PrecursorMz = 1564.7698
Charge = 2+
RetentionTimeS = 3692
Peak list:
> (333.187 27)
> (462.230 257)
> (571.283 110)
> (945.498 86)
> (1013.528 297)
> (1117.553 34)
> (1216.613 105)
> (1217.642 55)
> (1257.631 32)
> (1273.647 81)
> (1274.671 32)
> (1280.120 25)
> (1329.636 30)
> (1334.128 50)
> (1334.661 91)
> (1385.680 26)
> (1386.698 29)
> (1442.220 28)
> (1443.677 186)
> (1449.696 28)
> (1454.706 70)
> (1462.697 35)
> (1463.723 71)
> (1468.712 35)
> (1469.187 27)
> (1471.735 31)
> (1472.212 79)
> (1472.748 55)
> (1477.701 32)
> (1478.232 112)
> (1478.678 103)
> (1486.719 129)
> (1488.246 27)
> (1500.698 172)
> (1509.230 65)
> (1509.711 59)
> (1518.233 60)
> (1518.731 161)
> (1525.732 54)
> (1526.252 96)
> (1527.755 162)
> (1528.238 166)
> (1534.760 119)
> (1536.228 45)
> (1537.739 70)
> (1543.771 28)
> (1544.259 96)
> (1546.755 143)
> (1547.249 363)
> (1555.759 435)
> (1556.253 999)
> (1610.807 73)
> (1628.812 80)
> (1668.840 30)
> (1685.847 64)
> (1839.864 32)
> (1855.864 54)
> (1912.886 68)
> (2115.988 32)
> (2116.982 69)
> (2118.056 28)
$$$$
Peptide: GELRDTILDWEDSLPDRD(+57.02)LALADEASR
Reliability: 0.40
Precursor neutral mass: 3127.525 Da
Interpreted peaks: y3 at 333.187, y4 at 462.230, y9 at 945.498, y10 at 1117.553, y11 at 1273.647, y15 at 1685.847, y18 at 2115.988, y25^2 at 1471.735, b5 at 571.283, b9 at 1013.528, b12 at 1443.677, b16 at 1855.864, b26^2 at 1477.701, y13-17 at 1468.712, y17-17 at 1912.886, b26-17^2 at 1469.187, p-18^2 at 1555.759, p-17^2 at 1556.253, y18 isotope at 2116.982

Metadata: Taxon: Homo sapiens. Digestion was done with trypsin. Instrument = Q Exactive HF; fragmentation = HCD.